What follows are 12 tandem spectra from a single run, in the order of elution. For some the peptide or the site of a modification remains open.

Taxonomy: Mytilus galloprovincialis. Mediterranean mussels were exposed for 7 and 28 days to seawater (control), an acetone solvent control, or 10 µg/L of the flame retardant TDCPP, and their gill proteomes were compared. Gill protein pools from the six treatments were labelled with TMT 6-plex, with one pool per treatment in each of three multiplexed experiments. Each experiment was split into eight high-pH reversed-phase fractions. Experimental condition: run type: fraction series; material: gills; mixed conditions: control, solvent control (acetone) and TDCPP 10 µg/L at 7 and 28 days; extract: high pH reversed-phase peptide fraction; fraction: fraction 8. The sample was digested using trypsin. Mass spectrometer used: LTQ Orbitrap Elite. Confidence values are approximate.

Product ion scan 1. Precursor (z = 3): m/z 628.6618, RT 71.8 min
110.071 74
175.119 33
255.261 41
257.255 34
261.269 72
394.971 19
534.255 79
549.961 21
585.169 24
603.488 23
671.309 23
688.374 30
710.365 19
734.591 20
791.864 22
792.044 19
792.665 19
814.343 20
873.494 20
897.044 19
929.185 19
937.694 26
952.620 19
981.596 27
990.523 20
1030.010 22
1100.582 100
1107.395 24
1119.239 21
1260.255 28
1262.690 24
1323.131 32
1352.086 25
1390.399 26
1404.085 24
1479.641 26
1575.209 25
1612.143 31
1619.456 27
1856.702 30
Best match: [TMT6plex]-GSC[Carbamidomethyl]HIGGNLATNAGGLR, 0.90
Chemical formula: C74[13C]4H131N26[15N]O25S
Precursor error: +0.1 ppm
From protein: D-2-hydroxyglutarate dehydrogenase, mitochondrial (MGAL_10B075074, A0A8B6DE59)
Position in protein: 186-202
Observed mass: 1882.964 Da
Stretches of unproven order: G1-C3, G6-A10, T11-L16
Assignments: [(1100.582, "y12"), (534.255, "b3"), (110.071, "imm. H"), (175.119, "y1"), (688.374, "y7"), (671.309, "b4")]

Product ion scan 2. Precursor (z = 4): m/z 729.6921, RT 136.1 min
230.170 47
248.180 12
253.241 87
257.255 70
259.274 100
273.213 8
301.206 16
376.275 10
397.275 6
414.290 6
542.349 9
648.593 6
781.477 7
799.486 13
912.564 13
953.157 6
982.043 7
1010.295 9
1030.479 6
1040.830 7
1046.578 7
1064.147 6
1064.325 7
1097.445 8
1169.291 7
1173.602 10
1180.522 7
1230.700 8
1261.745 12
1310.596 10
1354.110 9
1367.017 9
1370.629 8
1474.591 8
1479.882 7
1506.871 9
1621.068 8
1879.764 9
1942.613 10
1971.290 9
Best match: [TMT6plex]-ALQASVLK[TMT6plex]AWQGK[TMT6plex]DENIK[TMT6plex], 0.90
Chemical formula: C121[13C]16H227N29[15N]4O35
Precursor error: -0.8 ppm
From protein: Fructose-bisphosphate aldolase (MGAL_10B028849, A0A8B6BVI8)
Position in protein: 307-324
Observed mass: 2914.739 Da
Stretches of unproven order: A4-V6, K8-Q11, G12-I17
Assignments: [(230.170, "tag ion"), (301.206, "b1"), (799.486, "b6"), (912.564, "b7"), (1261.745, "y7"), (376.275, "y1"), (542.349, "b3"), (273.213, "a1"), (781.477, "b6-H2O"), (414.290, "b2")]

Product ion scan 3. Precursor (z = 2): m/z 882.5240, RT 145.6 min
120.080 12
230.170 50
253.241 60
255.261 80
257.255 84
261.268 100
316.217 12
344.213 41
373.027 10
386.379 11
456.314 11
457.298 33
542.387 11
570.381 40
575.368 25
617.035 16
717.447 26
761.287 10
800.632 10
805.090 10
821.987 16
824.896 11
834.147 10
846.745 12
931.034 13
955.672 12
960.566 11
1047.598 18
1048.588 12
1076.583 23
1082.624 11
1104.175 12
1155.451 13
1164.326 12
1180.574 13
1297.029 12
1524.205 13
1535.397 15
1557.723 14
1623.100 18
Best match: [TMT6plex]-NILFSGTNIAAGK[TMT6plex], 0.99
Chemical formula: C74[13C]8H136N18[15N]2O22
Precursor error: -0.7 ppm
From protein: Calcium-transporting ATPase (MGAL_10B034809, A0A8B6G4E0)
Position in protein: 206-218
Observed mass: 1763.033 Da
Stretches of unproven order: G6-N8, A10-K13
Assignments: [(230.170, "tag ion"), (344.213, "b1"), (570.381, "b3"), (457.298, "b2"), (717.447, "b4"), (575.368, "y4"), (1076.583, "b8"), (1047.598, "y9"), (120.080, "imm. F"), (316.217, "a1"), (960.566, "y8"), (542.387, "a3")]

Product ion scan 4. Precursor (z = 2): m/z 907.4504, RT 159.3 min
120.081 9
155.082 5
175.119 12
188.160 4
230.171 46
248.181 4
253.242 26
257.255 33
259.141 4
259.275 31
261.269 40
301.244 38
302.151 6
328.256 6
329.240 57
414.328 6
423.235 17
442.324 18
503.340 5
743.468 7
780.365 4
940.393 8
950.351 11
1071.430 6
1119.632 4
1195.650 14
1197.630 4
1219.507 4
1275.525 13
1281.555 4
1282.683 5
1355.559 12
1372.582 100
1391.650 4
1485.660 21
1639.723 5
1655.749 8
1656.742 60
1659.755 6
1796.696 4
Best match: [TMT6plex]-VIPGFMC[Carbamidomethyl]QGGDFTR, 0.99
Chemical formula: C77[13C]4H125N20[15N]O22S2
Precursor error: +0.5 ppm
From protein: Peptidyl-prolyl cis-trans isomerase (MGAL_10B026660, A0A8B6BIH5)
Position in protein: 70-83
Observed mass: 1812.886 Da
Stretches of unproven order: G4-F5, Q8-D11, F12-T13
Assignments: [(1372.582, "y12"), (329.240, "b1"), (230.171, "tag ion"), (301.244, "a1"), (1485.660, "y13"), (442.324, "b2"), (423.235, "y3"), (1275.525, "y11"), (175.119, "y1"), (1355.559, "y12-NH3"), (120.081, "imm. F"), (940.393, "y8"), (743.468, "b5"), (302.151, "internal PGF"), (414.328, "a2"), (1071.430, "y9"), (155.082, "internal PG"), (1391.650, "b11"), (259.141, "y2-NH3"), (780.365, "y7")]

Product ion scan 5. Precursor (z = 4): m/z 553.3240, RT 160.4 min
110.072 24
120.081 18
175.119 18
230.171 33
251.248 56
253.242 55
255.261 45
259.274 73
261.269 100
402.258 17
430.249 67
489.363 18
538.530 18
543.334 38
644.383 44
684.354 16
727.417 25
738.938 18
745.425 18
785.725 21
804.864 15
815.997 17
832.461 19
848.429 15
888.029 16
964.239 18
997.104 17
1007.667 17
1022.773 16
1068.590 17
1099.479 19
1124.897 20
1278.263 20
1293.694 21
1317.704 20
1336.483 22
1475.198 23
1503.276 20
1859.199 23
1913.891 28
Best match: [TMT6plex]-EALTTSLMGLFEK[TMT6plex]RR, 0.90
Chemical formula: C92[13C]8H170N24[15N]2O27S
Precursor error: +0.5 ppm
From protein: Rab GDP dissociation inhibitor (MGAL_10B006587, A0A8B6BG90)
Position in protein: 124-138
Observed mass: 2209.267 Da
Stretches of unproven order: E1-A2, L7-R14
Assignments: [(430.249, "b2"), (644.383, "b4"), (543.334, "b3"), (230.171, "tag ion"), (727.417, "b5-H2O"), (832.461, "b6"), (120.081, "imm. F"), (745.425, "b5"), (175.119, "y1"), (402.258, "a2")]

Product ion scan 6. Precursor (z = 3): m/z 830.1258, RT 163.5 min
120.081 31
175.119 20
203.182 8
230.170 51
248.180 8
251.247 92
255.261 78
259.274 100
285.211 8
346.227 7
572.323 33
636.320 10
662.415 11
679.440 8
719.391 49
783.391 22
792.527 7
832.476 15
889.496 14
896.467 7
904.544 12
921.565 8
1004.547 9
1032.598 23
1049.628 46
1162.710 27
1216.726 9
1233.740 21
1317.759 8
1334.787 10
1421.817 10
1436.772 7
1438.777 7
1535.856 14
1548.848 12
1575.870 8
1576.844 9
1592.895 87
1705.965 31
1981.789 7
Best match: [TMT6plex]-M[Oxidation]SATFIGNSTAIQELFK[TMT6plex]R, 0.50; or [TMT6plex]-M[Oxidation]SATFIGNSTAIQEIFK[TMT6plex]R, 0.50
Observed mass: 2487.356 Da
Assignments for the first candidate: [(1592.895, "y12"), (230.170, "tag ion"), (719.391, "b5-CH4SO"), (1049.628, "y6"), (572.323, "b4-CH4SO"), (1705.965, "y13"), (120.081, "imm. F"), (1162.710, "y7"), (1032.598, "y6-NH3"), (783.391, "b5"), (1233.740, "y8"), (175.119, "y1"), (832.476, "b6-CH4SO"), (889.496, "b7-CH4SO"), (1535.856, "y11"), (904.544, "y5-NH3"), (662.415, "y3-NH3"), (1421.817, "y10"), (636.320, "b4"), (1334.787, "y9"), (1004.547, "y16-NH3^2"), (1216.726, "y8-NH3"), (921.565, "y5"), (1317.759, "y9-NH3"), (679.440, "y3"), (1575.870, "y12-NH3"), (896.467, "b6"), (792.527, "y4")]

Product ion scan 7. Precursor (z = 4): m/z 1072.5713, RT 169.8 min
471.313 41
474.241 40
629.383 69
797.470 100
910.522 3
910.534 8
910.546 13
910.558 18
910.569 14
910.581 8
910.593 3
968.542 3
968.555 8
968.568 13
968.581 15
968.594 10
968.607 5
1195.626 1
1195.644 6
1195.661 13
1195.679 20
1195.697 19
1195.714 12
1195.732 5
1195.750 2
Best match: [Acetyl]-AK[TMT6plex]TGPAIGIDLGTTYSC[Carbamidomethyl]VGVFQHGK[TMT6plex]VEIIANDQGNR, 0.60
Observed mass: 4286.256 Da
Assignments: [(797.470, "b6"), (629.383, "b4"), (471.313, "b2"), (474.241, "y4"), (1195.697, "b10"), (910.558, "b7"), (1195.661, "b30^3")]

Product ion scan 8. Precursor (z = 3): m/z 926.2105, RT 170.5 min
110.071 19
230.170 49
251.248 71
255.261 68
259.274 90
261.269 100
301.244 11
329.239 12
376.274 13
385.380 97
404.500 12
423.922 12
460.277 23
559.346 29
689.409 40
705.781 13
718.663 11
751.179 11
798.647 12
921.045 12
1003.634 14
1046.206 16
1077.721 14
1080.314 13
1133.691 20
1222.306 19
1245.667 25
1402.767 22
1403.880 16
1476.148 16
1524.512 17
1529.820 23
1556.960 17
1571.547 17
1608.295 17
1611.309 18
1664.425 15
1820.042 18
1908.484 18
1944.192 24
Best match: [TMT6plex]-VMVVGSTLNDVLSVSK[TMT6plex]PSEK[TMT6plex], 0.90
Chemical formula: C114[13C]12H217N26[15N]3O37S
Precursor error: +2.6 ppm
Observed mass: 2775.610 Da
Stretches of unproven order: V4-D10, V11-V14, S15-E19
Assignments: [(230.170, "tag ion"), (559.346, "b3"), (1245.667, "b10"), (460.277, "b2"), (1133.691, "y6"), (376.274, "y1"), (329.239, "b1"), (301.244, "a1")]

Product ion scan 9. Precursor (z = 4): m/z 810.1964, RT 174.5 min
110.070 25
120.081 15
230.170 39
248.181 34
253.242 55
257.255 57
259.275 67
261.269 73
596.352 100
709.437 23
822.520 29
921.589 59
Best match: [TMT6plex]-AHVTGHLGPASLEAC[Carbamidomethyl]LTDASVVLIPAGVPR, 0.60
Observed mass: 3236.756 Da
Assignments: [(596.352, "y6"), (921.589, "y9"), (230.170, "tag ion"), (822.520, "y8"), (110.070, "imm. H"), (709.437, "y7")]

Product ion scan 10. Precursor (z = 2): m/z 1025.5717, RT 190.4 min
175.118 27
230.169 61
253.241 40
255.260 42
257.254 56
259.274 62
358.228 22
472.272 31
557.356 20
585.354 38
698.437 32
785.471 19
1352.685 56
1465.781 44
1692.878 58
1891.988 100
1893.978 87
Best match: [TMT6plex]-QNLLSQSLNLQMYLR, 0.90
Chemical formula: C87[13C]4H153N24[15N]O26S
Precursor error: +2.2 ppm
From protein: Spectrin beta chain (MGAL_10B079156, A0A8B6DFL6)
Position in protein: 1161-1175
Observed mass: 2049.129 Da
Stretches of unproven order: Q6-L14
Assignments: [(230.169, "tag ion"), (1352.685, "y11"), (1465.781, "y12"), (585.354, "b3"), (698.437, "b4"), (472.272, "b2"), (175.118, "y1"), (358.228, "b1"), (557.356, "a3"), (785.471, "b5")]

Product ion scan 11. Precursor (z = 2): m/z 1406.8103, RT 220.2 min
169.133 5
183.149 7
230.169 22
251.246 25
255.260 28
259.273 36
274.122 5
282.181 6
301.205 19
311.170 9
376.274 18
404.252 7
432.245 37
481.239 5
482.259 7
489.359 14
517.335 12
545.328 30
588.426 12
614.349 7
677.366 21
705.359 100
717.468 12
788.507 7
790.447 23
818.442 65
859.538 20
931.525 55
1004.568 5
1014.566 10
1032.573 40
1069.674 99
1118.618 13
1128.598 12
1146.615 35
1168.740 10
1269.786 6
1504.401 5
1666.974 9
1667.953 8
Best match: [TMT6plex]-AMIC[Carbamidomethyl]IITNPVNSTVPIAAEVLK[TMT6plex], 0.99
Chemical formula: C120[13C]8H220N28[15N]2O35S2
Precursor error: +1.9 ppm
From protein: Malate dehydrogenase (MGAL_10B042068, A0A8B6C2Y2)
Position in protein: 139-160
Observed mass: 2811.606 Da
Stretches of unproven order: P9-S12, P15-I16
Assignments: [(705.359, "b4"), (1069.674, "y8"), (818.442, "b5"), (931.525, "b6"), (1032.573, "b7"), (432.245, "b2"), (1146.615, "b8"), (545.328, "b3"), (790.447, "a5"), (230.169, "tag ion"), (677.366, "a4"), (859.538, "y6"), (301.205, "b1"), (376.274, "y1"), (489.359, "y2"), (1118.618, "a8"), (717.468, "y4"), (1128.598, "b8-H2O"), (517.335, "a3"), (588.426, "y3"), (1168.740, "y9"), (1014.566, "b7-H2O"), (1666.974, "y14"), (311.170, "internal NPV"), (482.259, "internal PIAAE"), (404.252, "a2"), (788.507, "y5"), (282.181, "internal PIA"), (1269.786, "y10"), (274.122, "internal IC[Carbamidomethyl]")]

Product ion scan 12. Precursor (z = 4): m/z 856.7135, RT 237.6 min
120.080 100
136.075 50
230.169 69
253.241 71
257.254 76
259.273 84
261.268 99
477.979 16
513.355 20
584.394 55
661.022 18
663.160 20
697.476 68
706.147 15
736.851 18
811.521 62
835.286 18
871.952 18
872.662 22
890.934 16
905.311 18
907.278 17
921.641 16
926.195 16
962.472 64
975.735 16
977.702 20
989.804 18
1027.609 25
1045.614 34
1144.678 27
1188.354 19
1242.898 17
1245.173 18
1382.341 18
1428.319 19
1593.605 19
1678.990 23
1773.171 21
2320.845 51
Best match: [TMT6plex]-LGLALNFSVFYYEIMNK[TMT6plex]PEEAC[Carbamidomethyl]K[TMT6plex], 0.90
Chemical formula: C150[13C]12H250N31[15N]3O42S2
Precursor error: +0.6 ppm
From protein: 14-3-3 protein epsilon (MGAL_10B065428, A0A8B6HI14)
Position in protein: 183-205
Observed mass: 3422.825 Da
Stretches of unproven order: L1-L3, F7-S8, F10-K17, P18-K23
Assignments: [(120.080, "imm. F"), (230.169, "tag ion"), (697.476, "b5"), (962.472, "y6"), (811.521, "b6"), (584.394, "b4"), (136.075, "imm. Y"), (1045.614, "b8"), (1144.678, "b9"), (1027.609, "b8-H2O"), (513.355, "b3")]